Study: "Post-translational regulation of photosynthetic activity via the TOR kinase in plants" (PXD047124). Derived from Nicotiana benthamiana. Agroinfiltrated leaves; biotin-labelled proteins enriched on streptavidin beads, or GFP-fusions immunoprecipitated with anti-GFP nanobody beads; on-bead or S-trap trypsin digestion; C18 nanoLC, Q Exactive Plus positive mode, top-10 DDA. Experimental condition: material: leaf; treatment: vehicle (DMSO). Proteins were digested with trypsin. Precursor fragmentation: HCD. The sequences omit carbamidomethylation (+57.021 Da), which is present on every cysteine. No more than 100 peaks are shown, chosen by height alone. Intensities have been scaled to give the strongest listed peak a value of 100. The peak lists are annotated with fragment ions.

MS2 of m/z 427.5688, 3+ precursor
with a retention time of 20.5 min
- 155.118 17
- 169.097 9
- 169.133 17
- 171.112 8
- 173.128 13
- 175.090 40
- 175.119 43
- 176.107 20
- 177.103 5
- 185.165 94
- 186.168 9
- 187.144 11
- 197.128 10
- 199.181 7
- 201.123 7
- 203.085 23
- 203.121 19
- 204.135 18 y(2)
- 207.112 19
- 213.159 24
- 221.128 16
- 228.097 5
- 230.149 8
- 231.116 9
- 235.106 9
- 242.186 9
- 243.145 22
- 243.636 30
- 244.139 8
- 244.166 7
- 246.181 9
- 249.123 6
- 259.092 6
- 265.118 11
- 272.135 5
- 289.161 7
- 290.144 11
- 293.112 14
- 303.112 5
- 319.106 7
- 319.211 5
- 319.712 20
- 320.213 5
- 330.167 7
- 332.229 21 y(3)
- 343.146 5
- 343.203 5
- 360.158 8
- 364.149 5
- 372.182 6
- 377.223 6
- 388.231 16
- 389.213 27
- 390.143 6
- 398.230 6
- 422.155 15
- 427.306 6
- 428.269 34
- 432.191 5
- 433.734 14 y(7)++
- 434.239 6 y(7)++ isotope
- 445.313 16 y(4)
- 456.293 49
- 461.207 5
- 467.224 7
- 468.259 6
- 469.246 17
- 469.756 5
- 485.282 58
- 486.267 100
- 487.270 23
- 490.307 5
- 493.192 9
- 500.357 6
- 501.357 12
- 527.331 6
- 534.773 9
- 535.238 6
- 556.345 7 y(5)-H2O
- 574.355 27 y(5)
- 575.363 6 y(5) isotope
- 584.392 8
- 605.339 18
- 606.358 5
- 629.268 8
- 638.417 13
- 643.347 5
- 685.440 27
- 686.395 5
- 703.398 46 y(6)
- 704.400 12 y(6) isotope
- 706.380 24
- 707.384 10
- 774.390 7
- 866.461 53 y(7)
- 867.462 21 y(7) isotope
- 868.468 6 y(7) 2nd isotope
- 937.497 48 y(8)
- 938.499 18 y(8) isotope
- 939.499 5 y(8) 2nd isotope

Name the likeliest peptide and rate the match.
LMVAYEELKGK
Est. probability: 95%

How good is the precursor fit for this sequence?
theoretical_mz=427.5688; error=0.0 ppm.